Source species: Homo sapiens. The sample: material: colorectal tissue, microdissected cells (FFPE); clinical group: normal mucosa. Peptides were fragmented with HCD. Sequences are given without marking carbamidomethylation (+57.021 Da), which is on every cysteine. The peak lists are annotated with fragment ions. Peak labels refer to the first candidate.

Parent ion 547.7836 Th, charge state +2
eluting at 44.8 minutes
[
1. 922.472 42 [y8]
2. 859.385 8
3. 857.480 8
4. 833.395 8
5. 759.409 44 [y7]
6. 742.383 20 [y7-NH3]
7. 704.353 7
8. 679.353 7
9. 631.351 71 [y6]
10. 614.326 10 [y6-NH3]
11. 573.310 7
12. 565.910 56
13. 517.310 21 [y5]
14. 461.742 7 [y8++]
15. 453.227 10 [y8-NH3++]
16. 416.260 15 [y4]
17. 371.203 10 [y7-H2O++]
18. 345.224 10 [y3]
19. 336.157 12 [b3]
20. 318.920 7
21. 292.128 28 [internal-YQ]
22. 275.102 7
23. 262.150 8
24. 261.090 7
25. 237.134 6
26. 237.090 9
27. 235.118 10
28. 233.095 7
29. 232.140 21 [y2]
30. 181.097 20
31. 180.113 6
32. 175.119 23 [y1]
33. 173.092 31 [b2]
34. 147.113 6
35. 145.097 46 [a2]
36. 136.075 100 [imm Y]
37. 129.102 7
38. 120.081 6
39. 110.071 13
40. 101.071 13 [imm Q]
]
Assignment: TAYQNTALGR
How sure: 0.99
Modifications: none; Monoisotopic mass: 1093.5516 Da; Matched intensity: 71%; Protein's organism: Homo sapiens; Stretches of unproven order: T1-A2